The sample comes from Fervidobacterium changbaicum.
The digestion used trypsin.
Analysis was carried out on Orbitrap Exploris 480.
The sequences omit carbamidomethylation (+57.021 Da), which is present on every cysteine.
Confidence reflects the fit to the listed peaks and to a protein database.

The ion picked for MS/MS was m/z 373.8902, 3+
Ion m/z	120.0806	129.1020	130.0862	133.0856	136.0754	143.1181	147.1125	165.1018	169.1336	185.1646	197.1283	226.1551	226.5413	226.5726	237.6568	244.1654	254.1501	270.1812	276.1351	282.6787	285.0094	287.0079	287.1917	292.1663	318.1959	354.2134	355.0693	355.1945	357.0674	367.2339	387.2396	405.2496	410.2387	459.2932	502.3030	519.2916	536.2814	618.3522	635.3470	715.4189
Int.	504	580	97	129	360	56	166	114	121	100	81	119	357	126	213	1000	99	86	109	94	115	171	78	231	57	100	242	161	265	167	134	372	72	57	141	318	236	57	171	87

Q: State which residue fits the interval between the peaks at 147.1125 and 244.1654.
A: The difference is 97.0529, which corresponds to proline (P), residue mass 97.0528.

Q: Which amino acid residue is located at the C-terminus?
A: K, lysine.

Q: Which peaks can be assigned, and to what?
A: 120.0806 = F immonium, 129.1020 = y1-H2O, 130.0862 = y1-NH3, 136.0754 = Y immonium, 147.1125 = y1, 169.1336 = int. PV-CO, 197.1283 = int. PV, 226.1551 = y2-H2O, 244.1654 = y2, 276.1351 = int. FQ, 292.1663 = b2, 354.2134 = y3-H2O, 355.1945 = y3-NH3, 387.2396 = b3-H2O, 405.2496 = b3, 502.3030 = b4, 519.2916 = y4, 715.4189 = y6

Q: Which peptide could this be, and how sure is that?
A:
- YKIPVFQPK (confidence 99%)

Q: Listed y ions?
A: y1, y2, y4 and y6.